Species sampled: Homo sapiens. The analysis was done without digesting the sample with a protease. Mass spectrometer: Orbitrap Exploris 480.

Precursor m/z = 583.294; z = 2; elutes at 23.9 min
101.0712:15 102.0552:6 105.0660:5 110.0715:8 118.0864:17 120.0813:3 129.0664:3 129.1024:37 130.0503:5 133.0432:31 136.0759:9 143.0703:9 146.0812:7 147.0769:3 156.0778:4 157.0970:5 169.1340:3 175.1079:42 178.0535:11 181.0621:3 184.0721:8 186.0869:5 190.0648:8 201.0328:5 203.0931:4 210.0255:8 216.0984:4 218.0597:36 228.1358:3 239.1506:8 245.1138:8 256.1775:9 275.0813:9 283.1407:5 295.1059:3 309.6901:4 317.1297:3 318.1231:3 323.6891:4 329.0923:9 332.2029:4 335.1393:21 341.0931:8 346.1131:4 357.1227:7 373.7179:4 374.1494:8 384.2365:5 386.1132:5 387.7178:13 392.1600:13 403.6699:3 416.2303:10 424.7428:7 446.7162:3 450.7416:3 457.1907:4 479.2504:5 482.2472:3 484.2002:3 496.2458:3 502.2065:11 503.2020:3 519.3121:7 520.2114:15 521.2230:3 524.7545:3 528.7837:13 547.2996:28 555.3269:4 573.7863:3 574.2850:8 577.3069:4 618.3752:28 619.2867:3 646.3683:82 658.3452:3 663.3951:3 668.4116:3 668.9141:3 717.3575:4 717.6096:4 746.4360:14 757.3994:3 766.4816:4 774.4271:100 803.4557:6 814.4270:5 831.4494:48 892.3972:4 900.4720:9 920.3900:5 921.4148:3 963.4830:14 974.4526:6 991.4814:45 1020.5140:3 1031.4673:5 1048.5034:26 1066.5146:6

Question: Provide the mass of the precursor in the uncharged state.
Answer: Multiplying (m/z − 1.00728) by 2 gives a neutral mass of 1164.573 Da.

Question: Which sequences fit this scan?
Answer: VRQYVQGC(+57.02)GV, 0.99

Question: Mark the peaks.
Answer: 101.0712 is immonium Q, 118.0864 is y1, 133.0432 is immonium C(cam), 136.0759 is immonium Y, 157.0970 is y2-H2O, 175.1079 is y2, 186.0869 is internal QG, 190.0648 is internal GC(+57.02)-CO, 218.0597 is internal GC(+57.02), 228.1358 is internal VQ, 239.1506 is b2-NH3, 256.1775 is b2, 275.0813 is internal GC(+57.02)G, 317.1297 is y3-H2O, 323.6891 is b5^2+, 335.1393 is y3, 374.1494 is y4-H2O, 384.2365 is b3, 387.7178 is b6^2+, 392.1600 is y4, 416.2303 is b7^2+, 496.2458 is b8^2+, 524.7545 is b9^2+, 547.2996 is b4, 574.2850 is parent-H2O^2+, 618.3752 is a5, 619.2867 is y6, 646.3683 is b5, 746.4360 is a6, 757.3994 is b6-NH3, 774.4271 is b6, 803.4557 is a7, 814.4270 is b7-NH3, 831.4494 is b7, 963.4830 is a8, 974.4526 is b8-NH3, 991.4814 is b8, 1020.5140 is a9, 1031.4673 is b9-NH3, 1048.5034 is b9, 1066.5146 is y9

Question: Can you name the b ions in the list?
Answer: b2, b3, b4, b5, b6, b7, b8 and b9.

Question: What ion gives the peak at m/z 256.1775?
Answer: m/z 256.1775, ion b2, the first 2 residues (VR), charge 1+.

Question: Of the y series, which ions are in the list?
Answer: y1, y2, y3, y4, y6 and y9.

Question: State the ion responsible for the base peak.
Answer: m/z 774.4271 is labelled b6, which refers to the first 6 residues (VRQYVQ), charge 1+.